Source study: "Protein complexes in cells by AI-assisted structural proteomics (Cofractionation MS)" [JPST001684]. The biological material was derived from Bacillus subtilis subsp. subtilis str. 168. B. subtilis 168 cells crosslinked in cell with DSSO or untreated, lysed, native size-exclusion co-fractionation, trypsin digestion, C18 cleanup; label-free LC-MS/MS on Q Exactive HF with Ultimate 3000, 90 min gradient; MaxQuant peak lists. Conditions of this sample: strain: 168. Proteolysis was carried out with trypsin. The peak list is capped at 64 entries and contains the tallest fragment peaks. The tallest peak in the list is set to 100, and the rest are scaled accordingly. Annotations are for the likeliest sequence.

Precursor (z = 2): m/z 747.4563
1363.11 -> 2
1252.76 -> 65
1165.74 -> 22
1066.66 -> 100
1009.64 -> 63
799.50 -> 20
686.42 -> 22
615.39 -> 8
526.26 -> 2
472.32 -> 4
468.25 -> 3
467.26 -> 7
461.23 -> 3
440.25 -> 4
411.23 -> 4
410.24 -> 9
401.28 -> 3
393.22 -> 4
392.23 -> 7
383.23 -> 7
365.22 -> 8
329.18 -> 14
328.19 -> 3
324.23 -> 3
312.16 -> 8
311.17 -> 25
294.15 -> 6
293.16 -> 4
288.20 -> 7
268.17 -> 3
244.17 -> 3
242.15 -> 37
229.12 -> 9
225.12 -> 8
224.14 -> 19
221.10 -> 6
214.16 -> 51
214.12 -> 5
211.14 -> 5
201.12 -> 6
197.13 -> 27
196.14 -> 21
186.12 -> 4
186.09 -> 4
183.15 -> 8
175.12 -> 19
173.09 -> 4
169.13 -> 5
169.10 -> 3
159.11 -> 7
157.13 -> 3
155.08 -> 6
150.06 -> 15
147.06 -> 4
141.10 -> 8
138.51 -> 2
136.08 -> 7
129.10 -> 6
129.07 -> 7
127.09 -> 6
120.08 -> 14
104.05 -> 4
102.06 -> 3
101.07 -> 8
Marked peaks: 175.12 y1 | 288.20 y2 | 401.28 y3 | 472.32 y4 | 615.39 y5 | 686.42 y6 | 799.50 y7 | 1009.64 y9 | 1066.66 y10 | 1165.74 y11 | 1252.76 y12 | 242.15 b2 | 329.18 b3 | 224.14 b2-H2O | 225.12 b2-NH3 | 311.17 b3-H2O | 312.16 b3-NH3 | 410.24 b4-H2O | 411.23 b4-NH3 | 467.26 b5-H2O | 468.25 b5-NH3 | 101.07 a1 | 214.16 a2 | 127.09 GP-CO internal | 155.08 GP internal | 183.15 PL-CO internal | 201.12 LS internal | 211.14 PL internal | 268.17 GPL internal | 324.23 PLL internal | 328.19 LAE[+14.0157] internal
Likeliest peptide: QLSVGPLLAE[+14.0157]AIIR, probability 0.90
Chemical formula: C68H120N18O19
Calculated mass: 1492.8977 Da
Backbone bonds with an ion: 11 of 13
Source protein: Ribose-phosphate pyrophosphokinase (prs, P14193)
Order taken from the database: Q1-L2, P6-L7